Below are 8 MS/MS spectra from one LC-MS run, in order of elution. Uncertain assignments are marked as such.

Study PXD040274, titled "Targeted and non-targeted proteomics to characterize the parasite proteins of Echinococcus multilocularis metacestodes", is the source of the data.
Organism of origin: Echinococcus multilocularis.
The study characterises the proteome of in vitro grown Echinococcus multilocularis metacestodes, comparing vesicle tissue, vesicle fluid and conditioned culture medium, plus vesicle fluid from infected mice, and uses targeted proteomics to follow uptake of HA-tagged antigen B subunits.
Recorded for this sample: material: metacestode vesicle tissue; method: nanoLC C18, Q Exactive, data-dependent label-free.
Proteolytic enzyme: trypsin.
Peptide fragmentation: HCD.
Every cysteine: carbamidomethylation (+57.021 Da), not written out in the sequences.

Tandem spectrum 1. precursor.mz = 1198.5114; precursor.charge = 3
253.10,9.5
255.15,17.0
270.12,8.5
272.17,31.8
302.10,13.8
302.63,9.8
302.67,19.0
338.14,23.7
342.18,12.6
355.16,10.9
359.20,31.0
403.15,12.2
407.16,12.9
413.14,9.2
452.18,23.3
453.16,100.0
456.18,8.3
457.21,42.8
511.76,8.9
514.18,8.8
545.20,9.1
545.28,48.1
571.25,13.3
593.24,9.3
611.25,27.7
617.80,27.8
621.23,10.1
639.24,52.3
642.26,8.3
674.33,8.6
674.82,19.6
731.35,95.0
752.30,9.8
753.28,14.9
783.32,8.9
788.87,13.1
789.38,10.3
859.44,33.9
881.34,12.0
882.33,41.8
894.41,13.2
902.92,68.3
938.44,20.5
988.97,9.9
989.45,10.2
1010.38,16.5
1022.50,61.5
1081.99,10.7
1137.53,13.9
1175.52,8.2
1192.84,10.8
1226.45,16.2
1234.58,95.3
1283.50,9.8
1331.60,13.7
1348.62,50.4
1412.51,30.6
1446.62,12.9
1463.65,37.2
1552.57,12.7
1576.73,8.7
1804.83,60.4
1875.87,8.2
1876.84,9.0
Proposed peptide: QPEDWNEETDGEWTAPMIDNPDYKGEWSPR selected as M+1
Match probability: 99%
Explained peaks:
m/z 453.16: b4-NH3
m/z 1234.58: y10
m/z 731.35: y6
m/z 902.92: y15²⁺
m/z 1022.50: y8
m/z 1804.83: y15
m/z 639.24: b5-NH3
m/z 1348.62: y11
m/z 545.28: y4
m/z 457.21: int(PMID)
m/z 882.33: b7-NH3
m/z 1463.65: y12
m/z 859.44: y7
m/z 272.17: y2
m/z 359.20: y3
m/z 1412.51: b12-H2O
m/z 617.80: y10²⁺
m/z 338.14: b3-NH3
m/z 452.18: b4-H2O
m/z 938.44: y16²⁺
m/z 674.82: y11²⁺
m/z 255.15: y2-NH3
m/z 1010.38: b8-H2O
m/z 1226.45: b10-H2O
m/z 753.28: b6-NH3
m/z 1137.53: y9
m/z 1331.60: y11-NH3
m/z 571.25: int(PMIDN)
m/z 894.41: y15-NH3²⁺
m/z 788.87: y13²⁺
m/z 1446.62: y12-NH3
m/z 342.18: int(PMI)
m/z 403.15: int(ETDG)
m/z 881.34: b7-H2O
m/z 355.16: b3
m/z 1081.99: y18²⁺
m/z 988.97: y17²⁺
m/z 752.30: b6-H2O
m/z 1283.50: b11-H2O
m/z 545.20: int(EDWN)
m/z 511.76: y8²⁺
m/z 1576.73: y13
m/z 674.33: y5
m/z 1875.87: y16

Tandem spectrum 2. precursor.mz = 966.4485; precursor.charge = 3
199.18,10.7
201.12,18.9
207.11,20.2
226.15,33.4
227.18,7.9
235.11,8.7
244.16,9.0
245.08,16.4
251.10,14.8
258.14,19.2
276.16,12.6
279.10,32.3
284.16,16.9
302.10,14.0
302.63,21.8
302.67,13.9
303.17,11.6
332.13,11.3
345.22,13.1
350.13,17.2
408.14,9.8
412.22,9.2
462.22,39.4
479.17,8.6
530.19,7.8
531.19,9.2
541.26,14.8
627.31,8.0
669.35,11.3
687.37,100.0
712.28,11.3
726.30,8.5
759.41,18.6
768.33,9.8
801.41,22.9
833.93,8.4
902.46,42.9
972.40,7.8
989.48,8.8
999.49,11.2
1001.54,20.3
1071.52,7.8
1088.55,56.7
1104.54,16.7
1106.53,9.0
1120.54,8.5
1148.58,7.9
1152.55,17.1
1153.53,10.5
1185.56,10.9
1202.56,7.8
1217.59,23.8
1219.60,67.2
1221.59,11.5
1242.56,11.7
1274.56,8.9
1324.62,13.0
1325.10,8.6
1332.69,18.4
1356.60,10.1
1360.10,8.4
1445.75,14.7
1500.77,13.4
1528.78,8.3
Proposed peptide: IAYDEGWM[+15.9949]AEHMLIMSVTNPKGEEK selected as M+2
Match probability: 55%
Not ruled out: IAYDEGWMAEHM[+15.9949]LIMSVTNPKGEEK selected as M+2 40%
Localization is not certain.
Explained peaks (top candidate):
m/z 687.37: y6
m/z 1219.60: y11
m/z 1088.55: y10
m/z 902.46: y8
m/z 462.22: y4
m/z 226.15: int(PK)
m/z 279.10: int(YD)
m/z 801.41: y7
m/z 1001.54: y9
m/z 207.11: int(AY-CO)
m/z 258.14: y2-H2O
m/z 201.12: int(VT)
m/z 1332.69: y12
m/z 350.13: int(AYD)
m/z 1152.55: y20²⁺
m/z 245.08: int(DE)
m/z 541.26: int(PKGEE)
m/z 251.10: int(YD-CO)
m/z 1445.75: y13
m/z 302.10: int(DEG)
m/z 276.16: y2
m/z 669.35: y6-H2O
m/z 199.18: int(LI-CO)
m/z 1153.53: b20²⁺
m/z 408.14: int(YDE)
m/z 412.22: int(VTNP)
m/z 1274.56: y22²⁺
m/z 235.11: int(AY)
m/z 479.17: int(AYDE)
m/z 227.18: int(LI)
m/z 1071.52: y10-NH3
m/z 1202.56: y11-NH3

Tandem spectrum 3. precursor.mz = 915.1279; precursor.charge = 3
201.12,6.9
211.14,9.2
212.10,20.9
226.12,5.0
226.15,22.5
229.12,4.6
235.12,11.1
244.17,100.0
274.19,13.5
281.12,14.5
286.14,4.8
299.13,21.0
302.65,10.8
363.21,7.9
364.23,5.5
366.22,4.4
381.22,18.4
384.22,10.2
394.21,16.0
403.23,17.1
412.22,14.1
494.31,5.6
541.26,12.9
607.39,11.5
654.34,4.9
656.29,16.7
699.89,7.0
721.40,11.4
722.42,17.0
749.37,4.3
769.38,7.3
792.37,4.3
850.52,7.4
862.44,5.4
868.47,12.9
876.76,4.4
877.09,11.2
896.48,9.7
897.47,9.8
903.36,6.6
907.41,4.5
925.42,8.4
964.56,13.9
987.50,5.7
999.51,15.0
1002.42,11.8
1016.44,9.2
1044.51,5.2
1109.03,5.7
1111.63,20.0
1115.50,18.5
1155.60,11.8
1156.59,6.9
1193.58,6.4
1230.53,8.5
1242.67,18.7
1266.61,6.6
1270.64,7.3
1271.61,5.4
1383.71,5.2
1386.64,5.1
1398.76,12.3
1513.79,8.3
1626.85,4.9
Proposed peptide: IPGGSIEDSCVLDGVMFNKDILHPK selected as M+2
Match probability: 99%
Explained peaks:
m/z 244.17: y2
m/z 226.15: y2-H2O
m/z 299.13: int(PGGS)
m/z 212.10: int(PGG)
m/z 1111.63: y9
m/z 1242.67: y10
m/z 1115.50: b11
m/z 381.22: y3
m/z 722.42: y6
m/z 394.21: b5-H2O
m/z 412.22: b5
m/z 964.56: y8
m/z 541.26: int(PGGSIE)
m/z 1398.76: y12
m/z 607.39: y5
m/z 877.09: y24³⁺ 13C
m/z 235.12: int(HP)
m/z 384.22: a5
m/z 211.14: b2
m/z 1016.44: b10
m/z 1513.79: y13
m/z 363.21: y3-H2O
m/z 850.52: y7
m/z 769.38: b8
m/z 699.89: y12²⁺
m/z 201.12: int(SI)
m/z 1109.03: y19²⁺
m/z 494.31: y4
m/z 364.23: int(ILH)
m/z 1044.51: y18²⁺
m/z 654.34: b7
m/z 286.14: int(LDG)
m/z 229.12: int(LD)
m/z 876.76: y24³⁺

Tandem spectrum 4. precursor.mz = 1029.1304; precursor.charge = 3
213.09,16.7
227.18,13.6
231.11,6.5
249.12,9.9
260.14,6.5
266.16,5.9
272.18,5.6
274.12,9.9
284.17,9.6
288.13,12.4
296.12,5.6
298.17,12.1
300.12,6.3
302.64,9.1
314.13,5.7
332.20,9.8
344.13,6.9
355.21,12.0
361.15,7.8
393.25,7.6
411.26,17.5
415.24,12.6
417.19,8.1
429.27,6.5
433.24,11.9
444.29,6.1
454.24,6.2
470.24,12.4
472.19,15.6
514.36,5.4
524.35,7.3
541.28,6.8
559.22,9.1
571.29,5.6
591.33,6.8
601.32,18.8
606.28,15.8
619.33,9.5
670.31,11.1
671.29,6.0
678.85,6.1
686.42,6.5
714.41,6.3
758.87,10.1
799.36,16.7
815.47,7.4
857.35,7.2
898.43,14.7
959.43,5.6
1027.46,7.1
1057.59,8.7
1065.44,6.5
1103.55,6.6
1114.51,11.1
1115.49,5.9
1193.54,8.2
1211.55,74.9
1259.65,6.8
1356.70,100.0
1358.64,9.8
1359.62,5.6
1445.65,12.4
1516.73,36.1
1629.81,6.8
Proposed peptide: ALFTWICSTSPDMQSFPSEVEEADAHK selected as M+2
Match probability: 90%
Not ruled out: ALFTWICSTSPDMQ[+0.9840]SFPSEVEEADAHK selected as M+1 5%
Either deamidation, or the instrument picked a heavier isotope.
Explained peaks (top candidate):
m/z 1211.55: y11
m/z 601.32: b5-H2O
m/z 799.36: y7
m/z 606.28: y11²⁺
m/z 472.19: int(PDMQ)
m/z 898.43: y8
m/z 415.24: b4-H2O
m/z 1445.65: y13
m/z 470.24: y4
m/z 355.21: y3
m/z 433.24: b4
m/z 670.31: y6
m/z 1114.51: y10
m/z 332.20: b3
m/z 1358.64: y12
m/z 284.17: y2
m/z 619.33: b5
m/z 559.22: int(PDMQS)
m/z 1193.54: y11-H2O
m/z 361.15: int(ICS)
m/z 1027.46: y9
m/z 344.13: int(PDM)
m/z 591.33: a5
m/z 541.28: y5
m/z 300.12: int(SPD)
m/z 714.41: b6-H2O
m/z 671.29: y12-NH3²⁺
m/z 266.16: y2-H2O
m/z 314.13: int(PSE)
m/z 296.12: int(PSE-H2O)

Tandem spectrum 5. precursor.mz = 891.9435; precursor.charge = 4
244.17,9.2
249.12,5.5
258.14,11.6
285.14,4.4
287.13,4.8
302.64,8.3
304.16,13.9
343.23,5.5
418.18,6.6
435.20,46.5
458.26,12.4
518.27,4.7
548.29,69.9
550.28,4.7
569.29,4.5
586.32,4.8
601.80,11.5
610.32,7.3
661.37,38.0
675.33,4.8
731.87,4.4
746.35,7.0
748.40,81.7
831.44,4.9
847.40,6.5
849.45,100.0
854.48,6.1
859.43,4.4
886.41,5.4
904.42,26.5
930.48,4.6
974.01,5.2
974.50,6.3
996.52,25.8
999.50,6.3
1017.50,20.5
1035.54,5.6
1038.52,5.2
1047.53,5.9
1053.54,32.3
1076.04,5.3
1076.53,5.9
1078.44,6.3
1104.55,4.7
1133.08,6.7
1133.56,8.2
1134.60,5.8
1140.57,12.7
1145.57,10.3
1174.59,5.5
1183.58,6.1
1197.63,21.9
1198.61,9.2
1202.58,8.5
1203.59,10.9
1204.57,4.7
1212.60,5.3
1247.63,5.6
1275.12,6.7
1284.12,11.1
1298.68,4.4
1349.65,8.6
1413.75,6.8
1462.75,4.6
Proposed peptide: KLTDQCTGLQGFLLFHSFGGGTGSGFTSLLMER selected as M+2
Match probability: 99%
Explained peaks:
m/z 849.45: y7
m/z 748.40: y6
m/z 548.29: y4
m/z 435.20: y3
m/z 661.37: y5
m/z 1053.54: y9
m/z 904.42: b8
m/z 996.52: y8
m/z 1017.50: b9
m/z 304.16: y2
m/z 1140.57: y10
m/z 458.26: b4
m/z 601.80: b11²⁺
m/z 1284.12: b25²⁺
m/z 1203.59: b23-NH3²⁺
m/z 1145.57: b10
m/z 1349.65: b12
m/z 1202.58: b11
m/z 746.35: b6
m/z 1275.12: b25-H2O²⁺
m/z 418.18: y3-NH3
m/z 847.40: b7
m/z 1183.58: b22²⁺
m/z 1047.53: b18²⁺
m/z 1035.54: y9-H2O
m/z 249.12: int(FT)
m/z 343.23: b3
m/z 1174.59: b22-H2O²⁺
m/z 886.41: b8-H2O
m/z 1076.04: b19²⁺
m/z 1038.52: b18-H2O²⁺
m/z 831.44: y7-H2O
m/z 287.13: y2-NH3
m/z 586.32: b5
m/z 675.33: b12²⁺
m/z 518.27: y9-H2O²⁺
m/z 1104.55: b20²⁺
m/z 930.48: b16²⁺
m/z 569.29: b5-NH3
m/z 285.14: int(FH)
m/z 731.87: b13²⁺

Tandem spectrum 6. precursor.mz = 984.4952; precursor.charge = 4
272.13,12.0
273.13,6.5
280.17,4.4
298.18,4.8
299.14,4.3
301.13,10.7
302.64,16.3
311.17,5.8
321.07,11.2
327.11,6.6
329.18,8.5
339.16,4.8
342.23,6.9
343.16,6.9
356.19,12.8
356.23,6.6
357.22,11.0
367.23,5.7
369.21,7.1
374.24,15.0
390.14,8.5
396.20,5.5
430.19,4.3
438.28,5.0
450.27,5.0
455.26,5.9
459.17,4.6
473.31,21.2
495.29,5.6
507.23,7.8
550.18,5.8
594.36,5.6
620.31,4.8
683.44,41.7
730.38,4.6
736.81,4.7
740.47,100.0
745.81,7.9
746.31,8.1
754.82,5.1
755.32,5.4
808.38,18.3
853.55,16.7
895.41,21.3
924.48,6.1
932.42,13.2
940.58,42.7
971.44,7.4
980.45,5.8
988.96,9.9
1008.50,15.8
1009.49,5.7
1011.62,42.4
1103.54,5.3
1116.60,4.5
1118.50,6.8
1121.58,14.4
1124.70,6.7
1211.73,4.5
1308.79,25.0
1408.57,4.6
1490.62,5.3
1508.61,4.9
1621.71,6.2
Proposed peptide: STTASGEVHTFCETINQLVTQCCPSLASLGPIVQVK selected as M+2
Match probability: 85%
Not ruled out: something else 15%
Explained peaks:
m/z 740.47: y7
m/z 940.58: y9
m/z 1011.62: y10
m/z 683.44: y6
m/z 1308.79: y13
m/z 473.31: y4
m/z 853.55: y8
m/z 374.24: y3
m/z 932.42: b17²⁺
m/z 272.13: b3-H2O
m/z 321.07: int(CC)
m/z 357.22: y3-NH3
m/z 988.96: b18²⁺
m/z 390.14: int(TQC)
m/z 329.18: int(TIN)
m/z 745.81: b14-H2O²⁺
m/z 971.44: b10
m/z 369.21: int(PSLA)
m/z 343.16: b4-H2O
m/z 342.23: y6²⁺
m/z 1118.50: b11
m/z 1124.70: y11
m/z 356.23: y3-H2O
m/z 1621.71: b15
m/z 455.26: int(NQLV)
m/z 980.45: b18-NH3²⁺
m/z 311.17: int(TIN-H2O)
m/z 550.18: int(TQCC)
m/z 367.23: int(GPIV)
m/z 755.32: b14²⁺ 13C
m/z 1490.62: b14-H2O
m/z 754.82: b14²⁺
m/z 1508.61: b14
m/z 298.18: int(PSL)
m/z 1211.73: y12
m/z 280.17: int(PSL-H2O)
m/z 430.19: b5-H2O

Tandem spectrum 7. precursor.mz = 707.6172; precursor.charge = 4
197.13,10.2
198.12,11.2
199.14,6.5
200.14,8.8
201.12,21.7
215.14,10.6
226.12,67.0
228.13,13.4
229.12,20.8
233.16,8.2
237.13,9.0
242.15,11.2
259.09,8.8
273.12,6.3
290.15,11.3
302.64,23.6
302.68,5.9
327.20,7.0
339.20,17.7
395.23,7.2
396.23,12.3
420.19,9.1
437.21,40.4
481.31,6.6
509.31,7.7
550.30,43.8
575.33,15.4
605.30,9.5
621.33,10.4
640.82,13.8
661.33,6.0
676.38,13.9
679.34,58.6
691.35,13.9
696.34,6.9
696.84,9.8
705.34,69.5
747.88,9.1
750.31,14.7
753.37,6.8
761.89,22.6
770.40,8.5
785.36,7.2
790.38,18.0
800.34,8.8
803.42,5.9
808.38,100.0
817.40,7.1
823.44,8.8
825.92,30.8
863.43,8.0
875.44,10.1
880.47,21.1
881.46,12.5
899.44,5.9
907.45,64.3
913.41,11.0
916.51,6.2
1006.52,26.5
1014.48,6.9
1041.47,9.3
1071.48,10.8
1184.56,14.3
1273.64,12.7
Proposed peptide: GLPQLGTLGAGNHYAEIQVVEEIFDR selected as M+1
Match probability: 90%
Explained peaks:
m/z 808.38: y6
m/z 907.45: y7
m/z 679.34: y5
m/z 550.30: y4
m/z 437.21: y3
m/z 1006.52: y8
m/z 790.38: y6-H2O
m/z 339.20: int(LPQ)
m/z 396.23: b4
m/z 290.15: y2
m/z 242.15: int(LGA)
m/z 420.19: y3-NH3
m/z 509.31: b5
m/z 327.20: int(QVV)
m/z 481.31: a5
m/z 273.12: y2-NH3
m/z 661.33: y5-H2O

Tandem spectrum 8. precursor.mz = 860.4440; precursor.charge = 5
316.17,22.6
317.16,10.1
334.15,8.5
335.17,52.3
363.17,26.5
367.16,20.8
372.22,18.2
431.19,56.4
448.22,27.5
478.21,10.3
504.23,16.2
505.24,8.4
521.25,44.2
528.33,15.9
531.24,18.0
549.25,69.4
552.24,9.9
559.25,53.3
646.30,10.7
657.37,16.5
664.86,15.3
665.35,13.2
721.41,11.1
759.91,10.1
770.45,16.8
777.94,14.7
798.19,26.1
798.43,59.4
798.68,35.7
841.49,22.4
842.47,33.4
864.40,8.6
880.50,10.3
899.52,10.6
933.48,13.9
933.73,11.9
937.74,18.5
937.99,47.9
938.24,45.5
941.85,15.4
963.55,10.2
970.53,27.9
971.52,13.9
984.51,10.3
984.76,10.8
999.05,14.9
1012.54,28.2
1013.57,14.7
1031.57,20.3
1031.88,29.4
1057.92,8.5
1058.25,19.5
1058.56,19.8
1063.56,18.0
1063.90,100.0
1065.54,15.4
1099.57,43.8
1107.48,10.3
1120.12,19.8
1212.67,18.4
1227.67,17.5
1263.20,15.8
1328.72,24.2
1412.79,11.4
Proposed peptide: ASGFWPFADQPGPDGQLTGKLEAEIELLTKEEALERPAGK selected as M+2
Match probability: 98%
Explained peaks:
m/z 1063.90: y30³⁺
m/z 549.25: b5
m/z 431.19: int(PFAD)
m/z 559.25: int(PFADQ)
m/z 335.17: a4
m/z 521.25: a5
m/z 1099.57: y10
m/z 842.47: y15²⁺
m/z 1012.54: y28³⁺
m/z 970.53: y9
m/z 363.17: b4
m/z 1328.72: y12
m/z 316.17: int(PFA)
m/z 841.49: y8
m/z 367.16: int(PGPD)
m/z 1120.12: y20²⁺
m/z 1212.67: y22²⁺
m/z 372.22: y4
m/z 531.24: b5-H2O
m/z 1063.56: y19²⁺
m/z 1227.67: y11
m/z 770.45: y7
m/z 657.37: y6
m/z 528.33: y5
m/z 1263.20: y23²⁺
m/z 941.85: y26³⁺
m/z 664.86: y12²⁺
m/z 999.05: y18²⁺
m/z 777.94: y14²⁺
m/z 721.41: y13²⁺
m/z 646.30: b6
m/z 1107.48: b10
m/z 478.21: int(SGFW)
m/z 552.24: int(PGPDGQ)
m/z 864.40: b8